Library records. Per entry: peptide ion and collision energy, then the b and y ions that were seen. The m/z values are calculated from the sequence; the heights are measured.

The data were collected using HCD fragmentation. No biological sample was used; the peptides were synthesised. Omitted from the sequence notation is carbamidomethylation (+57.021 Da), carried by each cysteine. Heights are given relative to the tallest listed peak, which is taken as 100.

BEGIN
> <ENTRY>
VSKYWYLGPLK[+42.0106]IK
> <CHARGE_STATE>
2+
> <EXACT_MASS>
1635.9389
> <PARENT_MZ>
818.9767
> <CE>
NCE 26
147.113 | 9 <y1>
187.108 | 3 <b2>
260.197 | 13 <y2>
315.203 | 26 <b3>
430.302 | 11 <y3>
478.266 | 52 <b4>
640.439 | 29 <y5>
664.345 | 22 <b5>
697.461 | 100 <y6>
725.926 | 48 <y11^2>
769.443 | 24 <y12^2>
810.545 | 59 <y7>
827.409 | 21 <b6>
940.493 | 31 <b7>
973.608 | 83 <y8>
997.514 | 9 <b8>
1159.687 | 95 <y9>
1207.651 | 5 <b10>
1322.751 | 64 <y10>
1377.757 | 10 <b11>
1450.846 | 2 <y11>
1490.841 | 7 <b12>
END

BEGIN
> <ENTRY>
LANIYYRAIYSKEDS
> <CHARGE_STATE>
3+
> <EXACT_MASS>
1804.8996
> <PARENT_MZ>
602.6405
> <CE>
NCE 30
106.050 | 5 <y1>
185.128 | 71 <b2>
221.077 | 4 <y2>
299.171 | 56 <b3>
350.119 | 6 <y3>
412.255 | 5 <b4>
447.745 | 1 <b7^2>
478.214 | 15 <y4>
534.770 | 4 <y9^2>
565.246 | 21 <y5>
575.319 | 5 <b5>
616.301 | 26 <y10^2>
697.833 | 100 <y11^2>
728.310 | 23 <y6>
754.375 | 38 <y12^2>
811.396 | 99 <y13^2>
841.394 | 3 <y7>
846.915 | 62 <y14^2>
894.483 | 11 <b7>
912.431 | 2 <y8>
965.520 | 8 <b8>
1068.532 | 2 <y9>
1231.595 | 3 <y10>
1394.659 | 6 <y11>
END

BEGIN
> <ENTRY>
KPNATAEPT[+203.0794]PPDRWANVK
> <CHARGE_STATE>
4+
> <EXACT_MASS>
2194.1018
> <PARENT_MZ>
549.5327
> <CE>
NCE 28
147.113 | 20 <y1>
226.155 | 8 <b2>
246.181 | 7 <y2>
356.685 | 3 <b7^2>
387.224 | 7 <y6^2>
405.211 | 5 <b8^2>
411.235 | 3 <b4>
493.264 | 5 <y8^2>
495.256 | 3 <y11^3>
512.283 | 3 <b5>
541.791 | 100 <y9^2>
583.320 | 21 <b6>
712.362 | 59 <b7>
742.381 | 10 <y11^2>
985.521 | 11 <y8>
1082.574 | 26 <y9>
END

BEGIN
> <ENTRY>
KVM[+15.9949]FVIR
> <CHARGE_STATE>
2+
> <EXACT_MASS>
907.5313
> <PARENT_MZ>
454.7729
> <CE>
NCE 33
175.119 | 51 <y1>
228.171 | 15 <b2>
288.203 | 12 <y2>
341.191 | 2 <y5^2>
375.206 | 5 <b3>
387.271 | 22 <y3>
390.725 | 5 <y6^2>
522.274 | 5 <b4>
534.340 | 88 <y4>
621.343 | 10 <b5>
681.375 | 100 <y5>
780.444 | 66 <y6>
END

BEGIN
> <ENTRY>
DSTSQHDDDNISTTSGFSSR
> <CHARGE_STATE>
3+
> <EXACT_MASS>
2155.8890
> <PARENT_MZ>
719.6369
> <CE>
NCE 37
175.119 | 17 <y1>
203.066 | 11 <b2>
262.151 | 8 <y2>
304.114 | 3 <b3>
349.183 | 15 <y3>
391.146 | 3 <b4>
496.251 | 12 <y4>
519.205 | 2 <b5>
553.273 | 59 <y5>
558.197 | 4 <b10^2>
614.739 | 3 <b11^2>
640.305 | 75 <y6>
656.263 | 15 <b6>
658.255 | 1 <b12^2>
741.353 | 56 <y7>
771.290 | 11 <b7>
842.400 | 54 <y8>
886.317 | 10 <b8>
929.432 | 100 <y9>
1001.344 | 34 <b9>
1042.516 | 3 <y10>
1115.387 | 84 <b10>
1228.471 | 7 <b11>
END

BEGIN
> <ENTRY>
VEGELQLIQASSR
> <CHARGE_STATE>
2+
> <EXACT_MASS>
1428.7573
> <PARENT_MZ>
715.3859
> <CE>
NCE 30
175.119 | 12 <y1>
229.118 | 58 <b2>
262.151 | 11 <y2>
286.140 | 25 <b3>
349.183 | 21 <y3>
415.182 | 35 <b4>
420.220 | 37 <y4>
508.298 | 7 <y9^2>
528.266 | 12 <b5>
548.279 | 84 <y5>
656.325 | 11 <b6>
661.363 | 96 <y6>
769.409 | 14 <b7>
774.447 | 93 <y7>
882.493 | 5 <b8>
902.505 | 100 <y8>
1015.589 | 60 <y9>
1144.632 | 9 <y10>
1201.654 | 63 <y11>
1330.696 | 2 <y12>
END

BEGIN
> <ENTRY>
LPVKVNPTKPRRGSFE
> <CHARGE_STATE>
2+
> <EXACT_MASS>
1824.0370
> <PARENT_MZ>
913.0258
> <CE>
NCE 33
211.144 | 100 <b2>
310.213 | 45 <b3>
438.307 | 64 <b4>
537.376 | 77 <b5>
595.283 | 36 <y5>
651.419 | 73 <b6>
693.938 | 32 <b12^2>
758.423 | 86 <y13^2>
807.957 | 27 <y14^2>
839.499 | 45 <b15^2>
856.484 | 100 <y15^2>
977.614 | 18 <b9>
1174.633 | 64 <y10>
1288.676 | 50 <y11>
1387.744 | 36 <y12>
END

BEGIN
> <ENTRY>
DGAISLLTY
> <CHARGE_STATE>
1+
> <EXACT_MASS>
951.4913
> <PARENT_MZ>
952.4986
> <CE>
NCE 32
173.056 | 16 <b2>
182.081 | 5 <y1>
244.093 | 100 <b3>
283.129 | 33 <y2>
357.177 | 47 <b4>
396.213 | 5 <y3>
444.209 | 65 <b5>
557.293 | 51 <b6>
670.377 | 9 <b7>
END

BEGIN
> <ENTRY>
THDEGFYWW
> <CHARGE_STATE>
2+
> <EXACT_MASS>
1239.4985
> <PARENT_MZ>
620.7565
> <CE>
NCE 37
205.097 | 91 <y1>
239.114 | 69 <b2>
354.141 | 47 <b3>
391.176 | 19 <y2>
483.183 | 22 <b4>
540.205 | 42 <b5>
687.273 | 100 <b6>
850.337 | 47 <b7>
END

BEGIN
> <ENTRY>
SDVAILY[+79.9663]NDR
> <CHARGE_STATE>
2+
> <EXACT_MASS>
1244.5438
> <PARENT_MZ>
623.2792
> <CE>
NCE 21
175.119 | 3 <y1>
203.066 | 5 <b2>
290.146 | 1 <y2>
302.135 | 39 <b3>
373.172 | 60 <b4>
404.189 | 6 <y3>
437.197 | 7 <y6^2>
472.716 | 6 <y7^2>
486.256 | 48 <b5>
522.250 | 21 <y8^2>
599.340 | 17 <b6>
647.219 | 49 <y4>
760.303 | 100 <y5>
842.370 | 4 <b7>
873.387 | 64 <y6>
944.424 | 48 <y7>
1043.492 | 4 <y8>
END

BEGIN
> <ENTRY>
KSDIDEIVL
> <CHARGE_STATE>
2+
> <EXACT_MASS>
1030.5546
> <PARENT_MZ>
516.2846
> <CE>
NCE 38
132.102 | 100 <y1>
231.170 | 54 <y2>
331.161 | 14 <b3>
444.245 | 21 <b4>
559.272 | 31 <b5>
688.315 | 98 <b6>
801.399 | 50 <b7>
900.467 | 5 <b8>
END

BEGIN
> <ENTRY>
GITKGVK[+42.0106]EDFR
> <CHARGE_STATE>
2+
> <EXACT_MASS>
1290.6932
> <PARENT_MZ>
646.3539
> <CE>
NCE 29
171.113 | 14 <b2>
175.119 | 5 <y1>
272.160 | 8 <b3>
322.187 | 71 <y2>
437.214 | 4 <y3>
457.277 | 4 <b5>
510.777 | 29 <y8^2>
556.345 | 8 <b6>
561.301 | 46 <y9^2>
566.257 | 5 <y4>
617.843 | 3 <y10^2>
726.451 | 4 <b7>
736.362 | 21 <y5>
835.431 | 13 <y6>
892.452 | 100 <y7>
970.520 | 26 <b9>
1020.547 | 17 <y8>
1121.595 | 16 <y9>
END

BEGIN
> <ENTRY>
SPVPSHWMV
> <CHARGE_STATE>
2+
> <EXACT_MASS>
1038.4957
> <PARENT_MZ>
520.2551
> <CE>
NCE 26
118.086 | 9 <y1>
185.092 | 35 <b2>
249.127 | 6 <y2>
284.160 | 27 <b3>
378.679 | 8 <y6^2>
396.195 | 11 <b7^2>
428.213 | 5 <y7^2>
476.739 | 7 <y8^2>
605.304 | 4 <b6>
756.350 | 100 <y6>
791.383 | 8 <b7>
855.418 | 20 <y7>
922.424 | 10 <b8>
END